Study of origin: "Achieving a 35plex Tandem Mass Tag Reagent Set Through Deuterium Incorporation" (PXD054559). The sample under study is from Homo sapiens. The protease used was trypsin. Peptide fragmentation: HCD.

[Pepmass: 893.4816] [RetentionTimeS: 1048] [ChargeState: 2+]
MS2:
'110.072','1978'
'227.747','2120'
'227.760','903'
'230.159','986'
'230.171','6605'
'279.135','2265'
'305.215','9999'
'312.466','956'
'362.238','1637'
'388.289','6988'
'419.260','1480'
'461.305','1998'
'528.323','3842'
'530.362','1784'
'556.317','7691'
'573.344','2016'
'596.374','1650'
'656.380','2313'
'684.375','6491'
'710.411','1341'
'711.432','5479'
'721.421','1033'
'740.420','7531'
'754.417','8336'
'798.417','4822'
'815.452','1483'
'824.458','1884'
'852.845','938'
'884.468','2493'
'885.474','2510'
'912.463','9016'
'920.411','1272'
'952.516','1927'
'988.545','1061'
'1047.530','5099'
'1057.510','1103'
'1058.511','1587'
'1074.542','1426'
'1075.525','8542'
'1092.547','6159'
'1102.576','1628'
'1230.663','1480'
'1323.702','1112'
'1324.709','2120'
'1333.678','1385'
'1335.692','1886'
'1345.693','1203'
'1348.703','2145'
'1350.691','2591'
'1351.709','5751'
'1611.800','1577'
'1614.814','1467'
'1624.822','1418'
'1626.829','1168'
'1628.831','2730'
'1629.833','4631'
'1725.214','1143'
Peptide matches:
* (tmtpro)-GGHQNNYK(tmtpro)PY (prob. 0.99)
Elemental formula: C68[13C]14H122N18[15N]4O22 | Monoisotopic mass: 1784.9455 Da | Explained intensity: 55% | From protein: Heterogeneous nuclear ribonucleoprotein A/B (HNRNPAB, Q99729) | Taxon: Homo sapiens | Observed mass: 1784.949 Da
Peaks accounted for:
110.072  immonium H
279.135  y2
305.215  intact tag
362.238  b1
419.260  b2
528.323  a3
530.362  internal K(tmtpro)P
556.317  b3
596.374  internal YK(tmtpro)
656.380  a4
684.375  b4
710.411  internal NYK(tmtpro)
711.432  y3
754.417  b8++
798.417  b5
824.458  internal NNYK(tmtpro)
884.468  prec-H2O++
912.463  b6
988.545  y5
1047.530  a7
1057.510  b7-H2O
1058.511  b7-NH3
1075.525  b7
1102.576  y6
1350.691  y8-NH3